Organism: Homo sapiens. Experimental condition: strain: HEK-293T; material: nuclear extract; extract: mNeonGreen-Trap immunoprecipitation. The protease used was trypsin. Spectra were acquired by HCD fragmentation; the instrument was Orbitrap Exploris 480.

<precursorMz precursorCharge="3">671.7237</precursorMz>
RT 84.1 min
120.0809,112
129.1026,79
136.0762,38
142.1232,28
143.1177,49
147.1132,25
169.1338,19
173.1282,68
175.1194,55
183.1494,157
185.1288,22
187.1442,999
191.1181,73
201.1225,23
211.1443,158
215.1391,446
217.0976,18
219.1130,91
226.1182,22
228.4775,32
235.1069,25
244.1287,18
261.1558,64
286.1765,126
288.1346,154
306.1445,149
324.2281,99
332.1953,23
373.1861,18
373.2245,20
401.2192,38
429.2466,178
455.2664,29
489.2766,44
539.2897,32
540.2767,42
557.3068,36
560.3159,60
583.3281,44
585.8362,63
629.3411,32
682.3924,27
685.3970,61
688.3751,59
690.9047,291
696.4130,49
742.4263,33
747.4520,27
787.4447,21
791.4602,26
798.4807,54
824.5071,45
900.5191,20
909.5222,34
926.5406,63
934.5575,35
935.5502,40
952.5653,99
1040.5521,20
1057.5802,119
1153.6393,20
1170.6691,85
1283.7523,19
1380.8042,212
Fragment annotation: y1 (147.1132); y2 (261.1558); y3 (332.1953); y4 (429.2466); y5 (557.3068); y6 (685.3970); y7 (798.4807); y8 (926.5406); y9 (1057.5802); y10 (1170.6691); y10++ (585.8362); y11 (1283.7523); y12 (1380.8042); y12++ (690.9047); y13++ (747.4520); b2 (215.1391); b3 (286.1765); y1-H2O (129.1026); y2-NH3 (244.1287); y5-NH3 (540.2767); y8-NH3 (909.5222); y8-NH3++ (455.2664); y9-NH3 (1040.5521); y10-NH3 (1153.6393); y12-NH3++ (682.3924); a2 (187.1442); SI-CO internal (173.1282); IP-CO internal (183.1494); LA internal (185.1288); AF-CO internal (191.1181); SI internal (201.1225); IP internal (211.1443); FS-H2O internal (217.0976); AF internal (219.1130); QP internal (226.1182); FS internal (235.1069); AFS-H2O internal (288.1346); AFS internal (306.1445); IPI internal (324.2281); PILMQ internal (583.3281); PILMQL internal (696.4130); F immonium (120.0809)
Match: TLAFSIPILMQLKQPANK
Confidence: 99%
Modified residues: none
Intensity explained: 84%
Backbone bonds with an ion: 15 of 17
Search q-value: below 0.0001
Protein's organism: Homo sapiens
Precursor neutral mass: 2012.149 Da